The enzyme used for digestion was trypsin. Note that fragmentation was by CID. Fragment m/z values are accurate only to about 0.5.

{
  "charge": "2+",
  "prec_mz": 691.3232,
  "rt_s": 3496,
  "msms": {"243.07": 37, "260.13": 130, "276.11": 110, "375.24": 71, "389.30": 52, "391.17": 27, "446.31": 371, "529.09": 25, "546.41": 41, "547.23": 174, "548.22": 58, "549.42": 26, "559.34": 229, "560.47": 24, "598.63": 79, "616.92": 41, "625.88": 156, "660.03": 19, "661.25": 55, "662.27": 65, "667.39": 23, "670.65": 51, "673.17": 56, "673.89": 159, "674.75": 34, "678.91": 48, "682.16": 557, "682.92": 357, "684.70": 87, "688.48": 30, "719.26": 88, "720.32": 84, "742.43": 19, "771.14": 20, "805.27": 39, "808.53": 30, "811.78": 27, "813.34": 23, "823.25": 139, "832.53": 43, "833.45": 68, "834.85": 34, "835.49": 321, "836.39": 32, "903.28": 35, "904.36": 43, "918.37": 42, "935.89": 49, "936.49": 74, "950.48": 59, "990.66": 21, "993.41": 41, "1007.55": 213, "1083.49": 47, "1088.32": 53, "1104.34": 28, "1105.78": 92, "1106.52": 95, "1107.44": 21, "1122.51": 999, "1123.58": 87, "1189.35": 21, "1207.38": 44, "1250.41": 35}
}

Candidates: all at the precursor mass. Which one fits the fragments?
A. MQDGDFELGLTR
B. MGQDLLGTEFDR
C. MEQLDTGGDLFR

A. b and y ions matched to peaks: 19 for A, 5 for B and 7 for C.

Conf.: near certain
Marked peaks: 1122.51 y10; 682.16 parent-H2O++; 446.31 y4; 835.49 y7; 559.34 y5; 1007.55 y9; 547.23 b5; 625.88 y11++; 823.25 b7; 260.13 b2; 276.11 y2; 1106.52 b10; 1123.58 y10 isotope; 936.49 b8; 375.24 b3; 950.48 y8; 548.22 b5 isotope; 389.30 y3; 918.37 b8-H2O; 993.41 b9; 805.27 b7-H2O; 243.07 b2-NH3; 836.39 y7 isotope; 688.48 y6; 560.47 y5 isotope; 1107.44 b10 isotope